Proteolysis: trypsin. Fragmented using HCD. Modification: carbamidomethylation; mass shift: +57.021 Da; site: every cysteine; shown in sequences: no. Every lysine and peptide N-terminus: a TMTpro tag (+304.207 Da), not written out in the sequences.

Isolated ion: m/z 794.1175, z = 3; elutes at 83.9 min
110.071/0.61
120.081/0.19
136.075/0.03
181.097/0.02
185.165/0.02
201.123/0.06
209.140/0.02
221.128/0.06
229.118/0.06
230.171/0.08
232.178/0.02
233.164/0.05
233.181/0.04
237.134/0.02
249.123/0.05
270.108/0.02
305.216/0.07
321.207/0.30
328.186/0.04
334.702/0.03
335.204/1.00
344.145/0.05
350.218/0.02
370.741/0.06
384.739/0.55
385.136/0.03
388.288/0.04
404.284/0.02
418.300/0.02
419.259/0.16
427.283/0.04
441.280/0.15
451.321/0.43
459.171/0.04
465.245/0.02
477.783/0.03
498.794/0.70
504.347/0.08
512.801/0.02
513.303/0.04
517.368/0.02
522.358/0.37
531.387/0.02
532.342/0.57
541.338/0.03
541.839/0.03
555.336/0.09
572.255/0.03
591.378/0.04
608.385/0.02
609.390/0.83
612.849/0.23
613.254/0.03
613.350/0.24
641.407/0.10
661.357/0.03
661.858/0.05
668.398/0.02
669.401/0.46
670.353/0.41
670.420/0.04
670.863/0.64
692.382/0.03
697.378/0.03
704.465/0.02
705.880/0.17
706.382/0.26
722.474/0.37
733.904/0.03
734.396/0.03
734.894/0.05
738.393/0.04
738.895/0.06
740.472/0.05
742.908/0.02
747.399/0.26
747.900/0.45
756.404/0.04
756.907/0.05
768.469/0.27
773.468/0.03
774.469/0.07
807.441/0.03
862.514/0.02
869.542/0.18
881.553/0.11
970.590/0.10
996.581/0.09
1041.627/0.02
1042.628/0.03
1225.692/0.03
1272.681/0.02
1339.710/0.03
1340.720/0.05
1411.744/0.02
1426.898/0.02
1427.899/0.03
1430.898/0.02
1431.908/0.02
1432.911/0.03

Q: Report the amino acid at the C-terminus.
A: Lysine, written K.

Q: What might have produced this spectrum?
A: NLHVIDLDDATFLSAK
Estimated confidence: confident
Also possible: nothing close

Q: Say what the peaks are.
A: b3 2+ (335.20), y3 (609.39), b6 2+ (498.79), H immonium (110.07), b2 (532.34), b4 2+ (384.74), b3 (669.40), b11-H2O 2+ 13C (747.90), y1 (451.32), y4 (722.47), y2 (522.36), b4 (768.47), b10 2+ 13C (706.38), b11-H2O 2+ (747.40), b8 2+ 13C (613.35), b8 2+ (612.85), F immonium (120.08), y5 (869.54), b10 2+ (705.88), b1 (419.26), b5 2+ (441.28), b5 (881.55), a3 (641.41), y6 (970.59), b7 2+ (555.34), b6 (996.58), a2 (504.35), tag ion (305.22), internal TF-CO (221.13), internal ID (229.12), internal LS (201.12), a4 (740.47), internal DLD (344.15), b11 2+ 13C (756.91), internal TF (249.12), b9 13C (1340.72), internal VID (328.19), internal DLDD (459.17), b11 2+ (756.40), y3-H2O (591.38), b9 (1339.71), b9-H2O 2+ (661.36), internal HVID (465.25), y7-NH3 2+ (512.80), internal HV (237.13), y7 (1041.63), internal HV-CO (209.14), y4-H2O (704.47), internal LHV (350.22)

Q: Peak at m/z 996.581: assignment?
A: m/z 996.581, ion b6, the first 6 residues (NLHVID), charge 1+.

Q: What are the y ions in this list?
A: y1, y2, y3, y4, y5, y6 and y7.

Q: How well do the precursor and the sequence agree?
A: Calc. m/z 794.1171, error +0.5 ppm.

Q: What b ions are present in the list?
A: b1, b2, b3, b4, b5, b6, b7, b8, b9, b10 and b11.